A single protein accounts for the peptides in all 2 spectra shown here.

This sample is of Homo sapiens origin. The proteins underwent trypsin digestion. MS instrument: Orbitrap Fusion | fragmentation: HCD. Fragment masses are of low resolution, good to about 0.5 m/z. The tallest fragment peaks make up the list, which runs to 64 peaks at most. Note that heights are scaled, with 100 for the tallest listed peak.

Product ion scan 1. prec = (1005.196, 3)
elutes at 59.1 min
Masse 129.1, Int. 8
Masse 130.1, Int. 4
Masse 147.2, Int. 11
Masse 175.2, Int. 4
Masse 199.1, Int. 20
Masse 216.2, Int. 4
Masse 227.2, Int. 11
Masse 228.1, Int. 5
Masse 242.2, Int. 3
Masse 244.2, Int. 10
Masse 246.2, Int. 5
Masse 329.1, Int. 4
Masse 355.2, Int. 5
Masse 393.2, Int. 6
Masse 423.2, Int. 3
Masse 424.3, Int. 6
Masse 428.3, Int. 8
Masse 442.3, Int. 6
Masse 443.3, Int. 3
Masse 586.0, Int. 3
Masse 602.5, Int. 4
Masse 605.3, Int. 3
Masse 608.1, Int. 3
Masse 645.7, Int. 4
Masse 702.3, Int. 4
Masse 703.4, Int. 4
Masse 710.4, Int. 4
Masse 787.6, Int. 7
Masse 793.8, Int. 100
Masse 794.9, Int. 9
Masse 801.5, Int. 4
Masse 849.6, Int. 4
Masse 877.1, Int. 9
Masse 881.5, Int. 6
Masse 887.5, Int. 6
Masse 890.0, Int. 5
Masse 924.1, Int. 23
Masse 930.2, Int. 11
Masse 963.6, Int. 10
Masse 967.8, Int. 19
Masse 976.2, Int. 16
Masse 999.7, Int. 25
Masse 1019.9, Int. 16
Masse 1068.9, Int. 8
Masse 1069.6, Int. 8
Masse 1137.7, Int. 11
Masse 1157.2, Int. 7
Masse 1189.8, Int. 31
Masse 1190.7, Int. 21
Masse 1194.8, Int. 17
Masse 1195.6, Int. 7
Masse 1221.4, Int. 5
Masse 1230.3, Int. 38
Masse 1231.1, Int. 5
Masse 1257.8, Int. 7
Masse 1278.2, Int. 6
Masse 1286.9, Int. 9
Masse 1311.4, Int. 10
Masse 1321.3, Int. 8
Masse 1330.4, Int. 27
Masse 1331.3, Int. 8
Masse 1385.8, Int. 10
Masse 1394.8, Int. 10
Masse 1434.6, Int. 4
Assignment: ILQSIANHVLFTKEEHMRPFNDFVK
Conf.: 99%
Fragment ions: y1-H2O (129.1); y1 (147.2); a2 (199.1); b2 (227.2); y2 (246.2); b3 (355.2); y3 (393.2); b4 (442.3); b6-H2O (608.1); y10++ (645.7); y11++ (710.4); b8 (877.1); y24+++ (967.8); b9 (976.2); y16++ (1019.9); y17++ (1068.9); y18++ (1137.7); y19++ (1194.8); y20++ (1230.3); y21++ (1286.9); b22++ (1311.4); y22++ (1330.4)

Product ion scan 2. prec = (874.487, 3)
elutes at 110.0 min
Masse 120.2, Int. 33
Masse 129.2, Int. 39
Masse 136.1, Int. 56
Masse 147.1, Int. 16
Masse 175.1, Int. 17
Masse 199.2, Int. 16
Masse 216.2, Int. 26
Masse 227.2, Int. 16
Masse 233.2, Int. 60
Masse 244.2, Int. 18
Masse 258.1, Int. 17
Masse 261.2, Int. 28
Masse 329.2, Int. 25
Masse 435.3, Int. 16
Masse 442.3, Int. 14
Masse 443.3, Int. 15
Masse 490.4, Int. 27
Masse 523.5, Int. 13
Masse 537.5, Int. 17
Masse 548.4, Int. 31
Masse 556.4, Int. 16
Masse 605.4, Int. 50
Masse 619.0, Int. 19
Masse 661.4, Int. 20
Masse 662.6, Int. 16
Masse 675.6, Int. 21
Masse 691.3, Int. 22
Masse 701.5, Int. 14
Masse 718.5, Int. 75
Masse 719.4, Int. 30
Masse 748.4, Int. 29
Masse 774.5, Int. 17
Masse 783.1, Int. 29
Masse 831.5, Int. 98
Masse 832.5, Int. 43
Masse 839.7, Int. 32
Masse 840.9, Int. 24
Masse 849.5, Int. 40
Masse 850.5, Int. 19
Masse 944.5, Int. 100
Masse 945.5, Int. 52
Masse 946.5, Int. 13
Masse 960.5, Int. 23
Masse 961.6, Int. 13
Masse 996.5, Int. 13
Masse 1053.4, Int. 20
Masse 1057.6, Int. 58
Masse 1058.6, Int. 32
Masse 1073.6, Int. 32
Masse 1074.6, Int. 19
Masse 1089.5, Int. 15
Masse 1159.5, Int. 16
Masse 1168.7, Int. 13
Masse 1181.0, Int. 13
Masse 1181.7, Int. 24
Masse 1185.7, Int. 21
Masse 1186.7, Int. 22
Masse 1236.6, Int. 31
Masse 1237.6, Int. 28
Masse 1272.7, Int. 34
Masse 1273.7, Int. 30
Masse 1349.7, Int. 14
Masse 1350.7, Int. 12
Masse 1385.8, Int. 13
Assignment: IFGEAAEKNLYLSQLIILDTLEK
Conf.: 99%
Fragment ions: immonium F (120.2); y1-H2O (129.2); immonium Y (136.1); y1 (147.1); a2 (233.2); y2-H2O (258.1); b2 (261.2); y4 (490.4); b10++ (537.5); y5 (605.4); b11++ (619.0); b12++ (675.6); y6 (718.5); y6 isotope (719.4); b14++ (783.1); y7 (831.5); y7 isotope (832.5); b15++ (839.7); y8 (944.5); y8 isotope (945.5); b9 (960.5); b9 isotope (961.6); y9 (1057.6); y9 isotope (1058.6); b10 (1073.6); b10 isotope (1074.6); y10-NH3 (1168.7); y21++ (1181.0); y10 (1185.7); b11 (1236.6); b11 isotope (1237.6); y11 (1272.7); y11 isotope (1273.7); b12 (1349.7); b12 isotope (1350.7); y12 (1385.8)

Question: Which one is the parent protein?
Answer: Neurofibromin (NF1, P21359).